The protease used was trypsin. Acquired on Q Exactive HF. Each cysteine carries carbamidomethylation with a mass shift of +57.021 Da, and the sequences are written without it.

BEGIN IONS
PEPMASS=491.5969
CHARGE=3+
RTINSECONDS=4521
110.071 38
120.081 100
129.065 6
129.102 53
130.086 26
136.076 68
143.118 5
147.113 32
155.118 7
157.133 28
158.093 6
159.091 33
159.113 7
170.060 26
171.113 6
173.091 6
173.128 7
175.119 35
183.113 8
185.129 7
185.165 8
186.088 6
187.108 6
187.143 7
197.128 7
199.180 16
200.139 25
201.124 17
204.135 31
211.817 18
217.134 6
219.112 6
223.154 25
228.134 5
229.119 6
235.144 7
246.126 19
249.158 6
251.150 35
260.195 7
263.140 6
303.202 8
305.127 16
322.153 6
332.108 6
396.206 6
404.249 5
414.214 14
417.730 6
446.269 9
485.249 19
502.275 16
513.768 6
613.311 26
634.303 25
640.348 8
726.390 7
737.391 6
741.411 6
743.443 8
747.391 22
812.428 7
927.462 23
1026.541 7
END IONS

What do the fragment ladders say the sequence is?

Charge 3+ and m/z 491.5969 put the neutral mass of the precursor at 1471.769 Da.

The y series is read from the C-terminus and starts from water plus a proton (19.018):
y1 147.113: +128.095 = K
y2 204.135: +57.022 = G
y3 303.202: +99.067 = V
y4 404.249: +101.047 = T
y6 634.303: +230.054 = tentatively D + D
y7 747.391: +113.088 = L/I
How far from the last y ion to MH+? 725.39 = a gap of unknown composition

The b series goes from the N-terminus, and its starting value is a proton (1.007):
b2 251.150: +250.143 = possibly H + L/I
b3 414.214: +163.064 = Y
b4 485.249: +71.035 = A
b5 613.311: +128.062 = Q
b6 726.390: +113.079 = L/I

From these steps alone: [250.143 Da]YAQLL[230.054 Da]TVGK. Any L could be I.

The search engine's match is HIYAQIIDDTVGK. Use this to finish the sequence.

HI weighs 250.143, for the gap of 250.143.
DD weighs 230.054, for the gap of 230.054.
Peptide mass: 1471.767 Da (calculated).

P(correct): 0.99
Ions assigned: 147.113 (y(1)); 204.135 (y(2)); 303.202 (y(3)); 404.249 (y(4)); 634.303 (y(6)); 747.391 (y(7)); 251.150 (b(2)); 414.214 (b(3)); 485.249 (b(4)); 613.311 (b(5)); 726.390 (b(6)); 129.102 (y(1)-H2O); 130.086 (y(1)-NH3); 187.108 (y(2)-NH3); 396.206 (b(3)-H2O); 223.154 (a(2)); 332.108 (internal-DDT); 110.071 (immonium H); 136.076 (immonium Y)